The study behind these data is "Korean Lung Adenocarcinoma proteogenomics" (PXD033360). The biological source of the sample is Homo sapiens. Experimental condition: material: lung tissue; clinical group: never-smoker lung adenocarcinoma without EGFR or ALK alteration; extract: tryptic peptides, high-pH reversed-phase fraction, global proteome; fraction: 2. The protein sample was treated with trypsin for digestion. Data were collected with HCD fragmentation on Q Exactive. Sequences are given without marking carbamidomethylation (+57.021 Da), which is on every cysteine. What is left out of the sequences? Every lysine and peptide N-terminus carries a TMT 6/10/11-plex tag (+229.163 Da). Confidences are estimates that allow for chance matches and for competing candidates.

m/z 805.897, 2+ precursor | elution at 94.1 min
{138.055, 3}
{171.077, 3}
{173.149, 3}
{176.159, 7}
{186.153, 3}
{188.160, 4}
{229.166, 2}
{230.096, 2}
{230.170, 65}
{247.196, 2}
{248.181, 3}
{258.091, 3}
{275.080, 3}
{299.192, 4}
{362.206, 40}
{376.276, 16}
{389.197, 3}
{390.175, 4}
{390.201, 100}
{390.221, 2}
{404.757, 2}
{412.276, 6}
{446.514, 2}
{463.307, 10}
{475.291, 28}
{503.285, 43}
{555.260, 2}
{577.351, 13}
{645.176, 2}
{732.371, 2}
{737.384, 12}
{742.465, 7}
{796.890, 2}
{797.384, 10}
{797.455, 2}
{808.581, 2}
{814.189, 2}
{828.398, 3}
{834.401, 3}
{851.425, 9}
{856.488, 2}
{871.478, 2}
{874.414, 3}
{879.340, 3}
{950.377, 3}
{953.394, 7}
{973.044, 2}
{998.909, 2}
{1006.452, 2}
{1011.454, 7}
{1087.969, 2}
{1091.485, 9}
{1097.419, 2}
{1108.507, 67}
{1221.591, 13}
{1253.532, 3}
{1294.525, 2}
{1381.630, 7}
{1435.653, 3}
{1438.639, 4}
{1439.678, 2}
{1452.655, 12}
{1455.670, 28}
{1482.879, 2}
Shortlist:
1. CLPCNCNSK (prob. 99%)
Mods: only the fixed ones
Share of listed intensity explained: 74%
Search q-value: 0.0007
Protein: Laminin subunit gamma-2 (LAMC2, Q13753)
Species: Homo sapiens
Precursor neutral mass: 1609.779 Da
Stretches of unproven order: none
Assignments:
y1 376.276
y2 463.307
y3 577.351
y4 737.384
y5 851.425
y6 1011.454
y7 1108.507
y8 1221.591
b1 390.201
b2 503.285
b5 874.414
y5-NH3 834.401
y7-NH3 1091.485
a1 362.206
a2 475.291
parent-H2O^2 796.890
parent-NH3^2 797.384
int. PC-CO 230.096
int. PC 258.091
int. CN 275.080
intact tag 230.170